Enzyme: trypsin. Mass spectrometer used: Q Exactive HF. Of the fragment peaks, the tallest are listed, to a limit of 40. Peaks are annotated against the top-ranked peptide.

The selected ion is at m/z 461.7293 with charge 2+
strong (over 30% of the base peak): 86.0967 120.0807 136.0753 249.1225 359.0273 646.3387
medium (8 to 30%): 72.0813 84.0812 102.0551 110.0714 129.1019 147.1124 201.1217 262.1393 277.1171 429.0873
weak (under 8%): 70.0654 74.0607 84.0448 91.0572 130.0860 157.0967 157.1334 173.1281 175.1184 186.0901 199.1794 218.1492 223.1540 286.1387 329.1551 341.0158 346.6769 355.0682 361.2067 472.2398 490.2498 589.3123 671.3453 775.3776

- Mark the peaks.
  {"y1 +K": 147.1124, "y2 +D": 262.1393, "y3 +V": 361.2067, "y4 +E": 490.2498, "y5 +V": 589.3123, "y6 +G": 646.3387, "y7 +E": 775.3776, "b2 +FE": 277.1171, "y1-18": 129.1019, "y1-17": 130.0860, "y4-18": 472.2398, "a2": 249.1225, "int GV": 157.0967, "int EGV": 286.1387, "immonium V": 72.0813, "immonium E-18": 84.0448, "immonium K-17": 84.0812, "immonium E": 102.0551, "immonium F": 120.0807}

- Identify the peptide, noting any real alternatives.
  FEGVEVDK - confident

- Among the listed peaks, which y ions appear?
  y1, y2, y3, y4, y5, y6 and y7.

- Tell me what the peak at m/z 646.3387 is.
  m/z 646.3387, ion y6, the last 6 residues (GVEVDK), charge 1+.

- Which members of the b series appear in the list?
  b2.

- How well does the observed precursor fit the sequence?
  Theory gives m/z 461.7295; the error is then -0.3 ppm.